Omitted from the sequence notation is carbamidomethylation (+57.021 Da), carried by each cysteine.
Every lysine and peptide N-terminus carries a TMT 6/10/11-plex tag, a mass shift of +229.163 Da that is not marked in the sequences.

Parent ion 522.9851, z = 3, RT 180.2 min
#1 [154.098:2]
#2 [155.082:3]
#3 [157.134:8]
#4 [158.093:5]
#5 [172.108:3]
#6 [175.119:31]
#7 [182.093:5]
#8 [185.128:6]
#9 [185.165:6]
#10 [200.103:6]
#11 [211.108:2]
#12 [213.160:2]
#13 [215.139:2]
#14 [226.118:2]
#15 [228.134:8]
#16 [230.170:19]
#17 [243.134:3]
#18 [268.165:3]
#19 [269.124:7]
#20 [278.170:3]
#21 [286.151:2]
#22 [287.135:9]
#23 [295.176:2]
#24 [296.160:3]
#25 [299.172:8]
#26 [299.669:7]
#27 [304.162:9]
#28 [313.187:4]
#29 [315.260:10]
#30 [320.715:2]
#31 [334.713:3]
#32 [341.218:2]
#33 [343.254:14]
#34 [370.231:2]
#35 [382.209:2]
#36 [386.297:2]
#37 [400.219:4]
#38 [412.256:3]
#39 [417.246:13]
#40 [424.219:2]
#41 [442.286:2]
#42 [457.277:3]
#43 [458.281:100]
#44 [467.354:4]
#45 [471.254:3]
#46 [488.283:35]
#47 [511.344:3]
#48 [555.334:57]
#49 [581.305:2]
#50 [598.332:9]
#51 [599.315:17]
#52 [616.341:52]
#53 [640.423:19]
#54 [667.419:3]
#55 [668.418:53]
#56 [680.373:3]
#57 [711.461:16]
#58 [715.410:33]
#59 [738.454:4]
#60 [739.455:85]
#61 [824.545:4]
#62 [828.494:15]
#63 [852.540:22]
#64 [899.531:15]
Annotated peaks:
y(1) +R: 175.12
y(2) +E: 304.16
y(3) +I: 417.25
y(4) +A: 488.28
y(5) +Q: 616.34
y(6) +V: 715.41
y(7) +L: 828.49
y(8) +A: 899.53
b(1) +I: 343.25
b(2) +D: 458.28
b(3) +P: 555.33
b(4) +L: 668.42
b(5) +A: 739.46
b(6) +L: 852.54
y(1)-NH3: 158.09
y(2)-H2O: 286.15
y(2)-NH3: 287.14
y(3)-NH3: 400.22
y(4)-NH3: 471.25
y(5)-H2O: 598.33
y(5)-NH3: 599.32
y(5)-H2O 2+: 299.67
a(1): 315.26
a(4): 640.42
a(5): 711.46
a(6): 824.55
internal LA-CO: 157.13
internal QA-CO: 172.11
internal LA: 185.13
internal LV-CO: 185.17
internal QA: 200.10
internal LV: 213.16
internal IE-CO: 215.14
internal VQ: 228.13
internal IE: 243.13
internal VQA: 299.17
internal QAI: 313.19
internal LVQ: 341.22
internal ALVQ: 412.26
cleaved tag: 230.17
Potential peptides:
1. IDPLALVQAIER, 99%
PTMs: only the fixed ones; Chemical formula: C68[13C]4H124N17[15N]O20; Matched intensity: 92%; Residues the ladder does not order: none

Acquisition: In terms of species, the sample is from Homo sapiens. Experimental condition: material: lung tissue; clinical group: never-smoker lung adenocarcinoma without EGFR or ALK alteration; extract: tryptic peptides, high-pH reversed-phase fraction, global proteome; fraction: 14. The digesting enzyme was trypsin. For these measurements the instrument was Q Exactive and fragmentation was done by HCD.